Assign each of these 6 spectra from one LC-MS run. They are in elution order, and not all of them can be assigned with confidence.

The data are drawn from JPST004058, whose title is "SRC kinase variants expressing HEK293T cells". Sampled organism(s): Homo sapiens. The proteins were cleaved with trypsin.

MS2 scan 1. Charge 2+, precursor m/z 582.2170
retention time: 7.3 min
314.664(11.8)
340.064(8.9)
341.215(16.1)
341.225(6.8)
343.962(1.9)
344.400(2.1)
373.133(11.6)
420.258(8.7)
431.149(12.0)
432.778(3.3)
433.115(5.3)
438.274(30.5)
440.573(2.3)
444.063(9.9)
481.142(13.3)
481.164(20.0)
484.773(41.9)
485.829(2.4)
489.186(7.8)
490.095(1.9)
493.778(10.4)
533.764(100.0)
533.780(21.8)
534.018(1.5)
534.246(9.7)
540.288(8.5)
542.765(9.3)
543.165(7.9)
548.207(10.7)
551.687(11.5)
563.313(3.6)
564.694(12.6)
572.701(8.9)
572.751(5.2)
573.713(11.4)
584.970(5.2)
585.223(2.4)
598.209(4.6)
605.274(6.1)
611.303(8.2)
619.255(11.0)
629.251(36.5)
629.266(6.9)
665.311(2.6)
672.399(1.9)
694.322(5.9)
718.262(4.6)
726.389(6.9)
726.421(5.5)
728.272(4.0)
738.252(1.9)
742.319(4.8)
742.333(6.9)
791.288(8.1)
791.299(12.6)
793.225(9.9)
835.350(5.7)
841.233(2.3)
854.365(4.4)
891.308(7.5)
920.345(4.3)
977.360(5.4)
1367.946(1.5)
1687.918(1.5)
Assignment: GEGEGDATY[Phospho]GK
P(correct): 75%
Peak identities: 791.30 is y7; 373.13 is b4; 573.71 is parent-NH3²⁺; 619.26 is y5; 548.21 is y4; 489.19 is y9²⁺; 977.36 is y9; 598.21 is b7-H2O; 920.35 is y8

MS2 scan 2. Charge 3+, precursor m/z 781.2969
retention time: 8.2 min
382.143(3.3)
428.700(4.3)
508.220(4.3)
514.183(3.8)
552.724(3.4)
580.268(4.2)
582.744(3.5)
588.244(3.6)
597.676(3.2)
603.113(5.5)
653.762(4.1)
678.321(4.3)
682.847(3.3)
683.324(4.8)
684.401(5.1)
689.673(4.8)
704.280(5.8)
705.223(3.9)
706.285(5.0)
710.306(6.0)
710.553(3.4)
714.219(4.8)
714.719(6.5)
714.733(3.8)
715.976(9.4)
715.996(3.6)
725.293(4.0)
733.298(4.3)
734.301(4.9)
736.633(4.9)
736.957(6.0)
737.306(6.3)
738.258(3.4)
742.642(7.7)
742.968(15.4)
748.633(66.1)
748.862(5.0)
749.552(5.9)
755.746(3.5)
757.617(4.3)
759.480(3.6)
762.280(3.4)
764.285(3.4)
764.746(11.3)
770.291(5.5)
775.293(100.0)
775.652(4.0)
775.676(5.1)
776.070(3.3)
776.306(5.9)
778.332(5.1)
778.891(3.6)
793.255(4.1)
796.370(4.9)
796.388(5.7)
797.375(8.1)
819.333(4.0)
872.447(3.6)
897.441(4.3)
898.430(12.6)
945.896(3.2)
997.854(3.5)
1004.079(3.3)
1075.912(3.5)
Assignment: no peptide assigned

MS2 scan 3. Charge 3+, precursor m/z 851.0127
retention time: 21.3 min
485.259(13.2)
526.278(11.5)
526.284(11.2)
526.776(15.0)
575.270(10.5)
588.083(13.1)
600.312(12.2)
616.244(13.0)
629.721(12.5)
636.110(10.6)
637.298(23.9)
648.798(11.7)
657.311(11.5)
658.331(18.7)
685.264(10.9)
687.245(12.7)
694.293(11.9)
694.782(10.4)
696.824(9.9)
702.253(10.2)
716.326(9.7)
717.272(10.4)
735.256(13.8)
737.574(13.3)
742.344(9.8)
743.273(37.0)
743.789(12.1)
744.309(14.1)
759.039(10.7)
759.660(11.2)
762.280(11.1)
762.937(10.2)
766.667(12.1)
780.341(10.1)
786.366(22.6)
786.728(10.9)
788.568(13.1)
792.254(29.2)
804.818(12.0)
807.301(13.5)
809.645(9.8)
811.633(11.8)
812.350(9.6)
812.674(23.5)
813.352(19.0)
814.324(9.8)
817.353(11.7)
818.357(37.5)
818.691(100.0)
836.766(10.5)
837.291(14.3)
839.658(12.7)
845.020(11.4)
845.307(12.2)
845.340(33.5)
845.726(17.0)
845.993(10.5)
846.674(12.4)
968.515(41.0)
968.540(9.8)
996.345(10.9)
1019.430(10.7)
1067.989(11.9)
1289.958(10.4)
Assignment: SS[Phospho]PVNNHHS[Phospho]PGQT[Phospho]PTLGQPEAR
P(correct): 30%
Other contenders: S[Phospho]SPVNNHHS[Phospho]PGQT[Phospho]PTLGQPEAR, probability 10%
Positional isomers that this scan does not fully resolve.
Peak identities for the first candidate: 818.69 is parent-H3PO4³⁺ 13C; 968.52 is y9; 818.36 is parent-H3PO4³⁺; 743.27 is b13-H3PO4²⁺; 845.34 is parent-NH3³⁺; 792.25 is b13²⁺; 526.78 is y10-H3PO4²⁺ 13C; 600.31 is y5; 526.28 is y10-H3PO4²⁺; 845.02 is parent-H2O³⁺; 575.27 is y10²⁺; 716.33 is y13²⁺

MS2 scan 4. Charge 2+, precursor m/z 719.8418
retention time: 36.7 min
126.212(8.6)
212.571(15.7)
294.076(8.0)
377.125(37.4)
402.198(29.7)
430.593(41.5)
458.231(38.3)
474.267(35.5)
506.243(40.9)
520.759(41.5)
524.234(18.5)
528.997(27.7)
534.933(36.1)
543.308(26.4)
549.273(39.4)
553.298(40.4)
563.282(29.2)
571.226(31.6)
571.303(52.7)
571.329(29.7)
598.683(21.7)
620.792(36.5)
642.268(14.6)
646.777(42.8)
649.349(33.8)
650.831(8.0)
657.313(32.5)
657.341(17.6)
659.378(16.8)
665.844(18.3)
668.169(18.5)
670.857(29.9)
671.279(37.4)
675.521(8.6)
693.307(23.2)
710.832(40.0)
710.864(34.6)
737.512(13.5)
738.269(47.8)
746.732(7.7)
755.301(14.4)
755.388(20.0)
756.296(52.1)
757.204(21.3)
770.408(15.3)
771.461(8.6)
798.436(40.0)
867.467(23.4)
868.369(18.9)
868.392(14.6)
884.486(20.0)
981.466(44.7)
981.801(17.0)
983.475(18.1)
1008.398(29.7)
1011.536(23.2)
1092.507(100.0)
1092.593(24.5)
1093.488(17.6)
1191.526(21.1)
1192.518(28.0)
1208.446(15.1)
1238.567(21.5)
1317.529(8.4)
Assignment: SLEQLLNSPET[Phospho]K
P(correct): 70%
Other contenders: SLEQLLNS[Phospho]PETK, probability 25%
Positional isomers that this scan does not fully resolve.
Peak identities for the first candidate: 1092.51 is y9-NH3; 571.30 is b5; 738.27 is y6-NH3; 981.47 is y8; 553.30 is b5-H2O; 710.83 is parent-H2O²⁺; 798.44 is b7; 458.23 is b4; 657.31 is y6-H3PO4; 670.86 is parent-H3PO4²⁺; 867.47 is b8-H2O; 1011.54 is y9-H3PO4; 1238.57 is y10; 770.41 is y7-H3PO4; 868.39 is y7; 755.30 is y6

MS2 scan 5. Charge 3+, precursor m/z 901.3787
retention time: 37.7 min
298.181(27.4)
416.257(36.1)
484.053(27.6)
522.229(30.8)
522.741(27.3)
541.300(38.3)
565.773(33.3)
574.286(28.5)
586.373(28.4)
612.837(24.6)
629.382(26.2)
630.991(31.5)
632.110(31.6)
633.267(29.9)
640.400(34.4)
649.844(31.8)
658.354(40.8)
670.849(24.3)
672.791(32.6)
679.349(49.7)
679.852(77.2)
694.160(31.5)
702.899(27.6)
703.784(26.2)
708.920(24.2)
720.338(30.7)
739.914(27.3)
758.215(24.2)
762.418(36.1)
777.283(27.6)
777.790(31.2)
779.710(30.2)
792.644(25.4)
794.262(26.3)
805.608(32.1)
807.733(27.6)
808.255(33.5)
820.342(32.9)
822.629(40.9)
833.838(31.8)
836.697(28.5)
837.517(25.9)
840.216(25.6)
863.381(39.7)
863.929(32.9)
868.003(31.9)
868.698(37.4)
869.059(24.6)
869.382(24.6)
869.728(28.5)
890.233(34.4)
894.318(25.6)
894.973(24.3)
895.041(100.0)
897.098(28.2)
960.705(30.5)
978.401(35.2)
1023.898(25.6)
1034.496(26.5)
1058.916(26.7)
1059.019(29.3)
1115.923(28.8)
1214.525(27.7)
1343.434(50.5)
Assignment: unknown

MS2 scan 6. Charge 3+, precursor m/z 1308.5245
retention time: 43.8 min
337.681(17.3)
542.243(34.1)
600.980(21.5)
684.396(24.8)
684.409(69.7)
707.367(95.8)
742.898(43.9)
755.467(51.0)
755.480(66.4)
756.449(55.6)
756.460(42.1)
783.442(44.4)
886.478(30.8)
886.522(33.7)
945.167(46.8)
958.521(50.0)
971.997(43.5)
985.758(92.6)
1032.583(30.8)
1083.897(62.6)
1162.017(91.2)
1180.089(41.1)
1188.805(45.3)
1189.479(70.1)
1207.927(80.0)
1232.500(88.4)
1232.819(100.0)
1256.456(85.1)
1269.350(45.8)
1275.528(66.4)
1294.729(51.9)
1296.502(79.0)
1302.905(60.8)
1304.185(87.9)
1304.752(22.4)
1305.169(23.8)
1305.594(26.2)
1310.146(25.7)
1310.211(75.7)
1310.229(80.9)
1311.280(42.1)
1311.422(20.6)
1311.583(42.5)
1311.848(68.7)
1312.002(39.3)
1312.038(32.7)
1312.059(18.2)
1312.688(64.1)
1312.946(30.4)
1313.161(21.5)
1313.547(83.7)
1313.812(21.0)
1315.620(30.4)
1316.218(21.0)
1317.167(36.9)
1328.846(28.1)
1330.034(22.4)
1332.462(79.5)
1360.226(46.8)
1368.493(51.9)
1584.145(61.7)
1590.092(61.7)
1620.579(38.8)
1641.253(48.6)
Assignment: IDEPSTPY[Phospho]HSMMGDDEDAC[Carbamidomethyl]SDTEATEAMAPDILAR with an M+2 precursor
P(correct): 20%
Other contenders: IDEPST[Phospho]PYHSMMGDDEDAC[Carbamidomethyl]SDTEATEAMAPDILAR with an M+2 precursor, probability 10%; IDEPSTPYHS[Phospho]MMGDDEDAC[Carbamidomethyl]SDTEATEAMAPDILAR with an M+2 precursor, probability 10%; IDEPSTPYHSMMGDDEDAC[Carbamidomethyl]SDTEAT[Phospho]EAMAPDILAR with an M+2 precursor, probability 5%
Positional isomers that this scan does not fully resolve.
Peak identities for the first candidate: 1332.46 is b23²⁺; 1189.48 is b10-H2O; 684.41 is y6; 1188.81 is y32³⁺; 542.24 is b5; 886.48 is y8